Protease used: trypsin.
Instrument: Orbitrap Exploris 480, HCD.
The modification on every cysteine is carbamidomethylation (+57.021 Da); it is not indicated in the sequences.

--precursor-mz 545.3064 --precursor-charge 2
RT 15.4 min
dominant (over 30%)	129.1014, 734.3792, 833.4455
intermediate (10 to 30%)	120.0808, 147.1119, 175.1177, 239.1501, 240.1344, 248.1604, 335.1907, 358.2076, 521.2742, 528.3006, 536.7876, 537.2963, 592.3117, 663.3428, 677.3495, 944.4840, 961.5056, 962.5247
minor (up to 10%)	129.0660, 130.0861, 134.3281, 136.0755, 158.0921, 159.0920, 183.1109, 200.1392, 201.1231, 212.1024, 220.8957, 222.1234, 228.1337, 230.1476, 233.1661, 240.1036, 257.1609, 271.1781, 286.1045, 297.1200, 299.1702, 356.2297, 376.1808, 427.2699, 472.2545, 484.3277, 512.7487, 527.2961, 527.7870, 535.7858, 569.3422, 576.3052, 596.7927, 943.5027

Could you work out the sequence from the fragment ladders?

Precursor m/z 545.3064 at 2+ works out to 1088.598 Da neutral mass.

y series | from C-terminus | start H2O + H+ (19.018):
y1 147.1119: +128.0941 = K
y2 248.1604: +101.0485 = T
y3 335.1907: +87.0303 = S
y4 521.2742: +186.0835 = W
y5 592.3117: +71.0375 = A
y6 663.3428: +71.0311 = A
y7 734.3792: +71.0364 = A
y8 833.4455: +99.0663 = V
y9 961.5056: +128.0601 = Q
Intact peptide (MH+) less the final y ion: 128.10 = K

b series from the N-terminal end, starting value H+ (1.007):
b2 257.1609: +256.1536 = tentatively K + Q, order unknown
b3 356.2297: +99.0688 = V
b4 427.2699: +71.0402 = A
b6 569.3422: +142.0723 = a mass that would fit A + A
b 943.5027: +374.1605 = a stretch that the mass alone does not identify
Last b ion to whole peptide (MH+, less water): 128.09 = K

The peptide comes out as KQVAAAWSTK, calculated mass 1088.598 Da.

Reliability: 99%
Marked peaks: 129.10 -> y1-H2O; 130.09 -> y1-NH3; 147.11 -> y1; 159.09 -> W immonium; 200.14 -> internal QV-CO; 228.13 -> internal QV; 230.15 -> y2-H2O; 239.15 -> b2-H2O; 240.13 -> b2-NH3; 248.16 -> y2; 257.16 -> b2; 299.17 -> internal QVA; 335.19 -> y3; 356.23 -> b3; 427.27 -> b4; 472.25 -> b9(2+); 521.27 -> y4; 536.79 -> precursor-NH3(2+); 569.34 -> b6; 592.31 -> y5; 663.34 -> y6; 734.38 -> y7; 833.45 -> y8; 943.50 -> b9; 944.48 -> y9-NH3; 961.51 -> y9